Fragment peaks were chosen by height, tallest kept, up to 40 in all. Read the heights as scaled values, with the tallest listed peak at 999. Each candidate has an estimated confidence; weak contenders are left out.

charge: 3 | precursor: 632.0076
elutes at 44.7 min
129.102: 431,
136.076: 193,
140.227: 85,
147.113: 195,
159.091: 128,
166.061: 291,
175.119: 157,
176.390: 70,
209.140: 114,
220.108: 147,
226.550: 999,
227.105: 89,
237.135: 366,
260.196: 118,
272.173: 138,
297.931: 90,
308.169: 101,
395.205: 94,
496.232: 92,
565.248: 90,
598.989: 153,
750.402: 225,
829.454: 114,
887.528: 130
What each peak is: y1+ +K = 147.11; y2+ +L = 260.20; y7+ = 887.53; y12++ = 750.40; y14++ +AS = 829.45; b2+ +VH = 237.14; b3+ +A = 308.17; b4+ +S = 395.21; y1-H2O+ = 129.10; a2+ = 209.14; W immonium = 159.09
Match: VHASPEEEKVQTLWLK (confidence 90%)
Error: +0.7 ppm
Intensity explained: 44%
Bond coverage: 6 of 15
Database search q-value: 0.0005
Source protein: Metal-dependent protein hydrolase (FOMPIDRAFT_1021967, S8EGS1)
Position in protein: 121-136
Order not fixed by the main ion series: V1-H2, P5-K9, V10-W14

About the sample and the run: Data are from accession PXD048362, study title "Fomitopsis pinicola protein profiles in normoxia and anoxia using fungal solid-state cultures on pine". Sample: Fomitopsis pinicola. The proteins had been digested by trypsin. Acquired on Orbitrap Exploris 480.